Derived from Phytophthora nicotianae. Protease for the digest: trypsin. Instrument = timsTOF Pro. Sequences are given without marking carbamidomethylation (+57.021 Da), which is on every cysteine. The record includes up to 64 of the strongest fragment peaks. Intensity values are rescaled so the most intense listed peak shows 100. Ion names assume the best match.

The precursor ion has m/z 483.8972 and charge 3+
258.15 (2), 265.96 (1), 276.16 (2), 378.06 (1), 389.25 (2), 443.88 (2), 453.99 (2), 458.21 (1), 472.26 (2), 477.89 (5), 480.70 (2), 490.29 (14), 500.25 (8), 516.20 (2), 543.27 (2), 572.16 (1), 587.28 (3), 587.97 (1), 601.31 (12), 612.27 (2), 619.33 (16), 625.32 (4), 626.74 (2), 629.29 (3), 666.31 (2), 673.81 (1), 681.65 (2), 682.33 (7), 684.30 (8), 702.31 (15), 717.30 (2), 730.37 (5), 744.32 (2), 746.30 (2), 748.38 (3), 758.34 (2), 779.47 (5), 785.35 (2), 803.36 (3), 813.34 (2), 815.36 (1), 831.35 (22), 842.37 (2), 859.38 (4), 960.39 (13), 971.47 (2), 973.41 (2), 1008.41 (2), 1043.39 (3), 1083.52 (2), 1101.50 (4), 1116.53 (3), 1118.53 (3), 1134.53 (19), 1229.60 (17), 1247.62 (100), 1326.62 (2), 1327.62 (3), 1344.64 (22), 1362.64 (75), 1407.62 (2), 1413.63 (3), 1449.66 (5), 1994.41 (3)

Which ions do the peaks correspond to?
y2: 276.16
y4: 490.29
y5: 619.33
y6: 748.38
y9: 1134.53
y10: 1247.62
y11: 1362.64
b5: 587.28
b6: 702.31
b7: 831.35
b8: 960.39
b8^2: 480.70
y2-H2O: 258.15
y6-H2O: 730.37
y9-H2O: 1116.53
y10-H2O: 1229.60
y11-H2O: 1344.64
b6-H2O: 684.30
b7-H2O: 813.34
a7: 803.36
p-H2O^3: 477.89
int DLRD: 500.25

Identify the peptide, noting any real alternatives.
SDLRDDEETLEK, 99%

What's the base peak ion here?
The annotation at m/z 1247.62 is y10, which stands for the last 10 residues (LRDDEETLEK), charge 1+.

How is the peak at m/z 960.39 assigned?
Peak m/z 960.39 -> b8: the first 8 residues (SDLRDDEE), charge 1+.

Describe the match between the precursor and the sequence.
Calc. m/z 483.8950, error +4.6 ppm.